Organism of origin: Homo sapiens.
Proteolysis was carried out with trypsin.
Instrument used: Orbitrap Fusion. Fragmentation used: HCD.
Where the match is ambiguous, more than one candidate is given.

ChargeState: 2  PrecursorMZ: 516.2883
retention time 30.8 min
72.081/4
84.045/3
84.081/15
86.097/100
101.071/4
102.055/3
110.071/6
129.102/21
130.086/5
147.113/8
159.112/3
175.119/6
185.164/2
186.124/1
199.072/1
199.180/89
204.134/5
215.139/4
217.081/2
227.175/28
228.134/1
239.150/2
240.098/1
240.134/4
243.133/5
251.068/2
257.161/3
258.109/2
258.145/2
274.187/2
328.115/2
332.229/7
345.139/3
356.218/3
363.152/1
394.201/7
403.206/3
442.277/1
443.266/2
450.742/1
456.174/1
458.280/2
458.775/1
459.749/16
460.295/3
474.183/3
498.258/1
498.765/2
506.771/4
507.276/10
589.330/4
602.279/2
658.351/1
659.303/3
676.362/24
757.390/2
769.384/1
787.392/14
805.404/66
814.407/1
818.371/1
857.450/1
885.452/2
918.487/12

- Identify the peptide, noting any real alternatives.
  1) IIESEQKGK (prob. 99%)

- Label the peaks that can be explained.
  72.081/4 ?
84.045/3 immonium E-H2O
84.081/15 immonium K-NH3
86.097/100 immonium L/I
101.071/4 immonium Q
102.055/3 immonium E
110.071/6 ?
129.102/21 y1-H2O
130.086/5 y1-NH3
147.113/8 y1
159.112/3 ?
175.119/6 ?
185.164/2 ?
186.124/1 y2-H2O
199.072/1 ES-H2O internal
199.180/89 a2
204.134/5 y2
215.139/4 IE-CO internal
217.081/2 ES internal
227.175/28 b2
228.134/1 ?
239.150/2 ?
240.098/1 EQ-H2O internal
240.134/4 ?
243.133/5 IE internal
251.068/2 ?
257.161/3 QK internal
258.109/2 EQ internal
258.145/2 ?
274.187/2 ?
328.115/2 ?
332.229/7 y3
345.139/3 SEQ internal
356.218/3 b3
363.152/1 ?
394.201/7 y7-H2O++
403.206/3 y7++
442.277/1 y4-H2O
443.266/2 y4-NH3
450.742/1 y8-H2O++
456.174/1 ?
458.280/2 ?
458.775/1 ?
459.749/16 y8++
460.295/3 ?
474.183/3 ESEQ internal
498.258/1 ?
498.765/2 ?
506.771/4 ?
507.276/10 ?
589.330/4 y5
602.279/2 ?
658.351/1 y6-H2O
659.303/3 ?
676.362/24 y6
757.390/2 ?
769.384/1 ?
787.392/14 y7-H2O
805.404/66 y7
814.407/1 ?
818.371/1 ?
857.450/1 ?
885.452/2 ?
918.487/12 y8

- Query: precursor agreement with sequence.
  The calculated m/z is 516.2902, so the error is -3.7 ppm.

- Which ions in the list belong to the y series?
  y1, y2, y3, y5, y6, y7 and y8.